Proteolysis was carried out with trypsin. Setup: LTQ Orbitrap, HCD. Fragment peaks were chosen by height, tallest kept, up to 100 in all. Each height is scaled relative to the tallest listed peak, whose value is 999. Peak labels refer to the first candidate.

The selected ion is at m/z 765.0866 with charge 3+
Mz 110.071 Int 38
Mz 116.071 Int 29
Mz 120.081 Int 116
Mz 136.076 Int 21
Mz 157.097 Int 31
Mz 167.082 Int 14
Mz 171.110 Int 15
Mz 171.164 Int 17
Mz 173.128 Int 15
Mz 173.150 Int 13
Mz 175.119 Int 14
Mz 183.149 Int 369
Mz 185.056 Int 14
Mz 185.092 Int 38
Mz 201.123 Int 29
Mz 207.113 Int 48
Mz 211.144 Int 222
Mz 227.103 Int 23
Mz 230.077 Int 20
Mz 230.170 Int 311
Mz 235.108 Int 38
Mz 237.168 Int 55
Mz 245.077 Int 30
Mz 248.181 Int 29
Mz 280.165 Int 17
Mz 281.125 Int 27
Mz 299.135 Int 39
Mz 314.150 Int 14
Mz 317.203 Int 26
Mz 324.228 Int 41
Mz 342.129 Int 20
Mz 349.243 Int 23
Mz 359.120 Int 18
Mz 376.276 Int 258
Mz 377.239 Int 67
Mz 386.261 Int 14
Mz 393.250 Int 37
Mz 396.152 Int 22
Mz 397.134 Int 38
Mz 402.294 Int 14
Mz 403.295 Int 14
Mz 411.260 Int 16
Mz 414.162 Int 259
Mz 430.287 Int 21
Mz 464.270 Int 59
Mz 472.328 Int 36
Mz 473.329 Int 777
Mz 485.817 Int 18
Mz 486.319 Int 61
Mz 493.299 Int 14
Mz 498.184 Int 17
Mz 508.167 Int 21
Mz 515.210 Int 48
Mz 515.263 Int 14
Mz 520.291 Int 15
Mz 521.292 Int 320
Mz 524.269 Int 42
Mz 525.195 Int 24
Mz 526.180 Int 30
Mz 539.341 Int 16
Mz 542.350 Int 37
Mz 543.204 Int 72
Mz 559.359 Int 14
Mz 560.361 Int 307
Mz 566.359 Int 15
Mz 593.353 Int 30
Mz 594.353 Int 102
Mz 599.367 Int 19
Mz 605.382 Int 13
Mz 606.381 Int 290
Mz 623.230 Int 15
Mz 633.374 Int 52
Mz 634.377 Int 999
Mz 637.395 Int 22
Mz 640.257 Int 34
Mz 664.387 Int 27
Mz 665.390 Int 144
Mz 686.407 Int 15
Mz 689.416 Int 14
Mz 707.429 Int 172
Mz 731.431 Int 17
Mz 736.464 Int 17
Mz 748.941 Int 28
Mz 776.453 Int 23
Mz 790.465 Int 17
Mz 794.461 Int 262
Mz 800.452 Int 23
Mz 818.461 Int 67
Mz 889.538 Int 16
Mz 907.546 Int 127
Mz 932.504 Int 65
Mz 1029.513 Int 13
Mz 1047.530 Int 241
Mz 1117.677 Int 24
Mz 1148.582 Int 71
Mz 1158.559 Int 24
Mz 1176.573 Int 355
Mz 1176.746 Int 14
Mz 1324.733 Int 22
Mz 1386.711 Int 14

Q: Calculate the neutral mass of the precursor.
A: From (m/z − 1.00728) × 3 we get 2292.238 Da.

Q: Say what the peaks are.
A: 376.276 = y(1)+, 473.329 = y(2)+, 237.168 = y(2)++, 560.361 = y(3)+, 707.429 = y(4)+, 794.461 = y(5)+, 907.546 = y(6)+, 1117.677 = y(8)+, 377.239 = b(1)+, 464.270 = b(2)+, 521.292 = b(3)+, 634.377 = b(4)+, 731.431 = b(5)+, 818.461 = b(6)+, 932.504 = b(7)+, 1047.530 = b(8)+, 1176.573 = b(9)+, 1386.711 = b(11)+, 542.350 = y(3)-H2O+, 689.416 = y(4)-H2O+, 776.453 = y(5)-H2O+, 889.538 = y(6)-H2O+, 800.452 = b(6)-H2O+, 1029.513 = b(8)-H2O+, 1158.559 = b(9)-H2O+, 349.243 = a(1)+, 493.299 = a(3)+, 606.381 = a(4)+, 790.465 = a(6)+, 1148.582 = a(9)+, 157.097 = PS-CO internal, 167.082 = PS-H2O internal, 173.128 = LS-CO internal, 183.149 = LP-CO internal, 185.092 = PS internal, 201.123 = LS internal, 207.113 = SF-CO internal, 211.144 = LP internal, 227.103 = EP internal, 230.077 = ND internal, 235.108 = SF internal, 245.077 = DE internal, 281.125 = PSN-H2O internal, 299.135 = PSN internal, 324.228 = PIL internal, 342.129 = DEP internal, 359.120 = NDE internal, 411.260 = PILS internal, 414.162 = PSND internal, 543.204 = PSNDE internal, 640.257 = PSNDEP internal, 120.081 = Imm-F, 230.170 = tag ion

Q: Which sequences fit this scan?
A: (tmt)-FSGLPSNDEPILSFSPK(tmt) (99%)

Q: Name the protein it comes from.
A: Phosphatidylinositol 4-phosphate 3-kinase C2 domain-containing subunit alpha (PIK3C2A, O00443), residues 1398 to 1414.